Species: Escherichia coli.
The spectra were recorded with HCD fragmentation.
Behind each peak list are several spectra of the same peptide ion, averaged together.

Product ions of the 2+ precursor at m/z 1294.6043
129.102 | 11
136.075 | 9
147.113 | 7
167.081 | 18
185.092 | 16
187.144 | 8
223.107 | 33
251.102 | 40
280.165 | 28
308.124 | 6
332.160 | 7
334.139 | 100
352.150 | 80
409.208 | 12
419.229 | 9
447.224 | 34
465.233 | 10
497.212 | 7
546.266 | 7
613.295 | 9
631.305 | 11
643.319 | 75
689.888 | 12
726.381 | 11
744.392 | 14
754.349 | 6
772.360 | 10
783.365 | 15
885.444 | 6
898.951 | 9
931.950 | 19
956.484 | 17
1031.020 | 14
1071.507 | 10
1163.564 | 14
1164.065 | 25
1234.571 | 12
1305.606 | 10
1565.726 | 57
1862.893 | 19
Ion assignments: 147.11 [y1], 409.21 [y3], 546.27 [y4], 643.32 [y5], 772.36 [y6], 885.44 [y7], 956.48 [y8], 1071.51 [y9], 1234.57 [y10], 1305.61 [y11], 1565.73 [y13], 783.37 [y13²⁺], 1862.89 [y16], 931.95 [y16²⁺], 129.10 [y1-H2O], 754.35 [y6-H2O], 332.16 [PYA internal], 334.14 [SYT-H2O internal], 352.15 [SYT internal], 465.23 [SYTL internal], 497.21 [PHFD internal], 136.08 [imm Y]
Candidates, best first:
#1 NM(ox)SYTLPSLPYAYDALEPHFDK (firm, 99%)
PTMs: oxidation on M2 | Formula: C119H170N26O37S | Monoisotopic mass: 2587.1941 Da | Matched intensity: 62% | Cleavages seen: 12 of 21 | Order not fixed by the main ion series: N1-L6, P7-L9, P10-Y11, F20-D21